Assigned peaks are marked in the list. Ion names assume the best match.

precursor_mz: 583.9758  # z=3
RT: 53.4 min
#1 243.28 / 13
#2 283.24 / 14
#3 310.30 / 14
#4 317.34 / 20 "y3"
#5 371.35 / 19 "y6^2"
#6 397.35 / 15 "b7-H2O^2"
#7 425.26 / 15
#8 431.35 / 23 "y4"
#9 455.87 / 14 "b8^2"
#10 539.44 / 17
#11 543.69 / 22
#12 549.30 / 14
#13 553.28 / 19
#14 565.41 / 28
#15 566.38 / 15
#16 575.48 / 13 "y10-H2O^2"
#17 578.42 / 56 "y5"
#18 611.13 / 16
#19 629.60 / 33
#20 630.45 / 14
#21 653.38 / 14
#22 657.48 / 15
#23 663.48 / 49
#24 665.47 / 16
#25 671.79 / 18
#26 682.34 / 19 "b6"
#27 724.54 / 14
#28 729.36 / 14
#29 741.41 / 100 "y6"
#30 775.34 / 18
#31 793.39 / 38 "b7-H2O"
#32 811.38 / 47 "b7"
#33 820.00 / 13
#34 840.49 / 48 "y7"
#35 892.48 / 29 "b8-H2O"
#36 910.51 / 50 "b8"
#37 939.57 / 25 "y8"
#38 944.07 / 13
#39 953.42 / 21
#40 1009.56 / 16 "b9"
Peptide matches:
1. EKNPNVEVVYFNKGL (99%)
Mods: none; Chemical formula: C80H124N20O24; Monoisotopic mass: 1748.9097 Da; Precursor mass error: -2.4 ppm; Explained intensity: 55%; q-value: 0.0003; Species: Pogona vitticeps; Observed mass: 1748.906 Da

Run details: The specimen is from Pogona vitticeps. Enzyme: trypsin. Spectra were acquired on Orbitrap Fusion Lumos. Fragment tolerance: 0.5 m/z.